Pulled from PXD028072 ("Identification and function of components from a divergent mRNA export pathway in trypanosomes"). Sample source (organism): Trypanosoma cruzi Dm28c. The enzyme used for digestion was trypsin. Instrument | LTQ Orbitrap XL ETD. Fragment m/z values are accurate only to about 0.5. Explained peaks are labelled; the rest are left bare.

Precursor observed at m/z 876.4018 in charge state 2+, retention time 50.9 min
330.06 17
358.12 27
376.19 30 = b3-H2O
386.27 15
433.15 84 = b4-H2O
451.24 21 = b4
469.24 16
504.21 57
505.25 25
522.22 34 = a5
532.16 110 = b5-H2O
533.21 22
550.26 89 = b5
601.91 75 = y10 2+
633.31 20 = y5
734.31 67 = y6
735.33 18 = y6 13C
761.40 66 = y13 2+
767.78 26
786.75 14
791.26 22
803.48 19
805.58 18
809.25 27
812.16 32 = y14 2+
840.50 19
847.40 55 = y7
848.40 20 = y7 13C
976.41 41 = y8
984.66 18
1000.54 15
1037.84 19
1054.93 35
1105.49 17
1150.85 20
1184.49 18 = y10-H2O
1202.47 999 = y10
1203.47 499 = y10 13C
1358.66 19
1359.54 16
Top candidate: ETYGVPEELTDDEVR
Chance of being right: 99%
Formula: C74H114N18O31; Calculated mass: 1750.7897 Da; Protein: Prostaglandin F2alpha synthase (TCDM_00059, V5BT91); Protein positions: 155-169; Organism: Trypanosoma cruzi; Precursor neutral mass: 1750.789 Da